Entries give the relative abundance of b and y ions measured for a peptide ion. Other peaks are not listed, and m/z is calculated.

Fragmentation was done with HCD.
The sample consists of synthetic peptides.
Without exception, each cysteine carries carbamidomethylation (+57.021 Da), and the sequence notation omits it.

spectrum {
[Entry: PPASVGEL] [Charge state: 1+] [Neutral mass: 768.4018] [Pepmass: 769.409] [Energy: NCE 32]
Mass,Rel. Int. %,Annotation
195.113,28,b2
266.150,68,b3
318.166,9,y3
353.182,100,b4
417.234,7,y4
452.250,72,b5
504.266,8,y5
509.272,21,b6
575.304,5,y6
638.314,71,b7
672.356,91,y7
}

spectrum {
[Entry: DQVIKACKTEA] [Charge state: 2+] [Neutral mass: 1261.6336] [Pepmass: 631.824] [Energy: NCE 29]
Mass,Rel. Int. %,Annotation
219.098,4,y2
244.093,100,b2
320.145,11,y3
343.161,72,b3
404.205,4,y7(2+)
448.240,7,y4
456.245,14,b4
460.747,5,y8(2+)
510.281,20,y9(2+)
522.779,18,b9(2+)
574.311,21,y10(2+)
584.340,1,b5
587.300,35,b10(2+)
608.271,12,y5
655.377,9,b6
679.308,22,y6
807.403,40,y7
815.408,8,b7
920.487,38,y8
943.503,14,b8
1019.555,16,y9
1044.551,4,b9
}

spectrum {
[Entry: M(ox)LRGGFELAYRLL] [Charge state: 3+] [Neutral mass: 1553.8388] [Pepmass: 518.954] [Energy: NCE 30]
Mass,Rel. Int. %,Annotation
132.102,3,y1
245.186,1,y2
266.139,2,b5(2+)
318.197,4,y5(2+)
339.673,3,b6(2+)
374.739,4,y6(2+)
401.287,9,y3
404.195,20,b7(2+)
417.228,2,b3
460.737,4,b8(2+)
531.271,8,b5
564.350,66,y4
635.388,100,y5
647.867,2,y11(2+)
655.837,4,b11(2+)
678.339,28,b6
704.409,2,y12(2+)
748.472,36,y6
807.382,74,b7
877.514,4,y7
920.466,9,b8
991.503,1,b9
}

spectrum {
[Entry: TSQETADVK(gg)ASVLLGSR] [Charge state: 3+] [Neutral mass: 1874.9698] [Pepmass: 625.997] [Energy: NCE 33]
Mass,Rel. Int. %,Annotation
175.119,10,y1
189.087,15,b2
262.151,4,y2
317.146,4,b3
319.172,43,y3
432.257,51,y4
446.188,10,b4
522.812,16,y9(2+)
545.341,77,y5
572.346,8,y10(2+)
618.273,3,b6
629.859,3,y11(2+)
644.409,32,y6
665.378,3,y12(2+)
715.902,5,y13(2+)
731.441,76,y7
733.300,7,b7
780.423,4,y14(2+)
802.478,100,y8
832.368,7,b8
887.968,3,y16(2+)
1044.616,25,y9
1143.684,6,y10
1258.711,5,y11
1329.749,2,y12
1430.796,2,y13
}